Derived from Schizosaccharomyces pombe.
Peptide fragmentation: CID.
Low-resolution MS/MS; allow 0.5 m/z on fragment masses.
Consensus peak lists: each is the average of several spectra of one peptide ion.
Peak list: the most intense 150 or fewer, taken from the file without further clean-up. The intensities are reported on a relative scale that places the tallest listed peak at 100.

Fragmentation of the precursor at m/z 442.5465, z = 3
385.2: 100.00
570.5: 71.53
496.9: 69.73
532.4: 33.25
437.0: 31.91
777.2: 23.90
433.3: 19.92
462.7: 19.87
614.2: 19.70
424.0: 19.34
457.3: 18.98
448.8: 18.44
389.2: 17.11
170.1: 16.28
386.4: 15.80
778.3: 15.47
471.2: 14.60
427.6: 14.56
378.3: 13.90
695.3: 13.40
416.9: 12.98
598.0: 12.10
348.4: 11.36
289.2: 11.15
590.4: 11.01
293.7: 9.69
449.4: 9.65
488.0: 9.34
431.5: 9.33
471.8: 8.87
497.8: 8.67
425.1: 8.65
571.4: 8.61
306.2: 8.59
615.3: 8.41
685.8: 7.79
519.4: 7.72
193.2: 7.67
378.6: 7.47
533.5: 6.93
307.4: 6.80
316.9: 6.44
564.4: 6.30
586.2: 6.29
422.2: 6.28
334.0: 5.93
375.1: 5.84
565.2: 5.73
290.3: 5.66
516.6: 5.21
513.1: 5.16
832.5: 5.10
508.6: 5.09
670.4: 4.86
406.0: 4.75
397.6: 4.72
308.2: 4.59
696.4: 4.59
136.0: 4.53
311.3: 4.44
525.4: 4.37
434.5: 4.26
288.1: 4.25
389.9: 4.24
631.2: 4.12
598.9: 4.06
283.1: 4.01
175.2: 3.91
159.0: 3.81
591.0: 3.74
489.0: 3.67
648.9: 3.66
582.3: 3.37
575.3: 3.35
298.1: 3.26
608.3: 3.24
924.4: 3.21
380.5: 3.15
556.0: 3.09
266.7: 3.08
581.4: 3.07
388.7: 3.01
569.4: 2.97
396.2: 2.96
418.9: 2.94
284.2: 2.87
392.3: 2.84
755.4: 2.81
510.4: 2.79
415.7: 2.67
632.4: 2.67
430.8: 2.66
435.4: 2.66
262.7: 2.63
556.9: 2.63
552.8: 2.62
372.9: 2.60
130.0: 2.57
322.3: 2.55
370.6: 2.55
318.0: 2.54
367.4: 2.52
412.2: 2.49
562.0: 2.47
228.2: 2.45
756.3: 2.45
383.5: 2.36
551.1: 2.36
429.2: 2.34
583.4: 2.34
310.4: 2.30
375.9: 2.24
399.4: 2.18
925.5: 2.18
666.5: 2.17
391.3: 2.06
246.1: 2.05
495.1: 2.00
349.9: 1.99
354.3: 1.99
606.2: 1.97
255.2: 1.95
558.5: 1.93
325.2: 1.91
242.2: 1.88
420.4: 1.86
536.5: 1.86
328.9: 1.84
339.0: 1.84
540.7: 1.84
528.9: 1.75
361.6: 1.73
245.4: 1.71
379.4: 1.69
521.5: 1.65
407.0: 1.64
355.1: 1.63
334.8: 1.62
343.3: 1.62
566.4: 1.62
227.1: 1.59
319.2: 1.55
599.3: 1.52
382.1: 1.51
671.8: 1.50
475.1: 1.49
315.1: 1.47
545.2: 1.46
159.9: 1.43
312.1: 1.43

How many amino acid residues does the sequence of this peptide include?
Number of residues: 9.

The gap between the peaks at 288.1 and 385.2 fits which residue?
It works out to 97.1, which fits proline (P) (residue mass 97.1).

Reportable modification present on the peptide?
Affirmative: carbamidomethylation on C3.

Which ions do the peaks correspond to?
y3 at 385.2, y8 2+ at 570.5, y7 2+ at 496.9, y4 at 532.4, y3 isotope at 386.4, b6 2+ at 471.2, y5 at 695.3, y6 2+ at 416.9, y5 2+ at 348.4, a2 at 306.2, y4 isotope at 533.5, y6 at 832.5, y5 isotope at 696.4, Y immonium at 136.0, y2 at 288.1, b4 at 631.2

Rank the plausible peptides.
WFC[+57.0215]HYFPIR
ID confidence: 99%

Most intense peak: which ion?
The signal at m/z 385.2 is annotated y3: the last 3 residues (PIR), charge 1+.

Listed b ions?
b4 and b6.

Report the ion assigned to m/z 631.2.
That's b4 at m/z 631.2, in other words the first 4 residues (WFCH), charge 1+.